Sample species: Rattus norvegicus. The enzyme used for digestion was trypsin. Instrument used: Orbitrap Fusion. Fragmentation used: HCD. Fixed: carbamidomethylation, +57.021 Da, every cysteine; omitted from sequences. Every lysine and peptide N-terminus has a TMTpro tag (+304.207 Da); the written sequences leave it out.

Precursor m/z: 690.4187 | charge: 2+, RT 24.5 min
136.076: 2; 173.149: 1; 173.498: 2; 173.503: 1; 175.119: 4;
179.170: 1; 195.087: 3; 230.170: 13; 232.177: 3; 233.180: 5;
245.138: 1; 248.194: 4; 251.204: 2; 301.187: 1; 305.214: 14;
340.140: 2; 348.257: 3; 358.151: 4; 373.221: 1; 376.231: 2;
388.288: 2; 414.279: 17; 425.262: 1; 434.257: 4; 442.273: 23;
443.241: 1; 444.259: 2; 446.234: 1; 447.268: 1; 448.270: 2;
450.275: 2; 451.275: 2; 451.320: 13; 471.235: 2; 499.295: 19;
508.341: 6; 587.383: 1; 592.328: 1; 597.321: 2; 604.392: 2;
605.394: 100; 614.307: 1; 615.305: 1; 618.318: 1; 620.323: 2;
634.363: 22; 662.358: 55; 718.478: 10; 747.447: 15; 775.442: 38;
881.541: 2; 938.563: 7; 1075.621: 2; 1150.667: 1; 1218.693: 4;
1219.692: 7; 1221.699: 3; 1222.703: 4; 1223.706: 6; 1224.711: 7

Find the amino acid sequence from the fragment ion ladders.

The neutral mass is 1378.823 Da for the 2+ precursor at m/z 690.4187.

y fragments, read from the C-terminus, starting with one water and one proton (19.018):
y1 451.320: +432.302 = K(+304.21)
y2 508.341: +57.021 = G
y3 605.394: +97.053 = P
y4 718.478: +113.084 = L/I
y5 881.541: +163.063 = Y
y6 938.563: +57.022 = G
The last y ion falls 441.27 short of MH+, which corresponds to H with the terminal +304.21

The b-ion series, read from the N-terminus, with a start of 1.007 (one proton):
b1 442.273: +441.266 = H with the terminal +304.21
b2 499.295: +57.022 = G
b3 662.358: +163.063 = Y
b4 775.442: +113.084 = L/I
From the last b ion to the whole peptide (MH+ - H2O): 586.38 = a stretch that the mass alone does not identify

HGYIPGK is the matched peptide, and its calculated mass is 1378.822 Da. Note that the steps do not separate L from I.

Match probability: 99%
Identified fragments: immonium Y (136.076), whole tag (305.214), a1 (414.279), b1 (442.273), y1 (451.320), b2 (499.295), y2 (508.341), y3-H2O (587.383), y3 (605.394), a3 (634.363), b3 (662.358), y4 (718.478), a4 (747.447), b4 (775.442), y5 (881.541), y6 (938.563)